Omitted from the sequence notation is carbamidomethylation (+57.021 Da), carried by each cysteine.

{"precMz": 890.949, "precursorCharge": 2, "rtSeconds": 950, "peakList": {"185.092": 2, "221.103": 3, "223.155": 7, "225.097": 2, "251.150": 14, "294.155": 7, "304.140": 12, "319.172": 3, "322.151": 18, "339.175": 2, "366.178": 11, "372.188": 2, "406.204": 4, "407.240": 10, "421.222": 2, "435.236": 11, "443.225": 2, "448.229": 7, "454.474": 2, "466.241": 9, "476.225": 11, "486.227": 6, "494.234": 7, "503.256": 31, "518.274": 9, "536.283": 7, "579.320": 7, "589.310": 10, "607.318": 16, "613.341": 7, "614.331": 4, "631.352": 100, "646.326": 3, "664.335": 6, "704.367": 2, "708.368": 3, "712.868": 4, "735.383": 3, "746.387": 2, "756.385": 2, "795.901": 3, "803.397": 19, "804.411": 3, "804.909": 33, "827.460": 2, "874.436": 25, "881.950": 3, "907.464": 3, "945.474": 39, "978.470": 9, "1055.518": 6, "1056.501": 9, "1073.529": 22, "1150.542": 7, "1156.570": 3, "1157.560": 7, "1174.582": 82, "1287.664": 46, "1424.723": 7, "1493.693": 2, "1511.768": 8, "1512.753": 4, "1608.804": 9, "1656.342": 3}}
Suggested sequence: TAPSHLTQAAGDKPSGSR (confidence 99%)
Mods: none
Molecular formula: C73H121N25O27
Protein match: Sperm-tail PG-rich repeat (LMXM_34_0430, E9B5S9)
Location: 496-513
What each peak is: 319.172 y3 +GSR | 406.204 y4 +S | 503.256 y5 +P | 631.352 y6 +K | 746.387 y7 +D | 803.397 y8 +G | 874.436 y9 +A | 945.474 y10 +A | 1073.529 y11 +Q | 1174.582 y12 +T | 1287.664 y13 +L | 1424.723 y14 +H | 712.868 y14^2 | 1511.768 y15 +S | 756.385 y15^2 | 1608.804 y16 +P | 804.909 y16^2 | 494.234 b5 | 607.318 b6 +L | 708.368 b7 +T | 907.464 b9 +QA | 1150.542 b12 +AGD | 486.227 y5-NH3 | 613.341 y6-H2O | 614.331 y6-NH3 | 1055.518 y11-H2O | 1056.501 y11-NH3 | 1156.570 y12-H2O | 1157.560 y12-NH3 | 795.901 y16-H2O^2 | 476.225 b5-H2O | 589.310 b6-H2O | 466.241 a5 | 579.320 a6 | 881.950 precursor-H2O^2 | 185.092 PS internal | 223.155 HL-CO internal | 225.097 SH internal | 251.150 HL internal | 304.140 PSH-H2O internal | 322.151 PSH internal | 372.188 TQAA internal | 435.236 PSHL internal | 536.283 PSHLT internal

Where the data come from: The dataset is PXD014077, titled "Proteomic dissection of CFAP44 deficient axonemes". Sampled organism(s): Leishmania mexicana MHOM/GT/2001/U1103. Sample conditions: strain: MHOM/GT/2001/U1103 Cas9 T7; material: flagellar skeletons (axonemes) of promastigotes; genotype: parental (Cas9 T7); extract: detergent- and salt-insoluble flagellar skeleton fraction. Protease used: trypsin. Acquired on Q Exactive with HCD.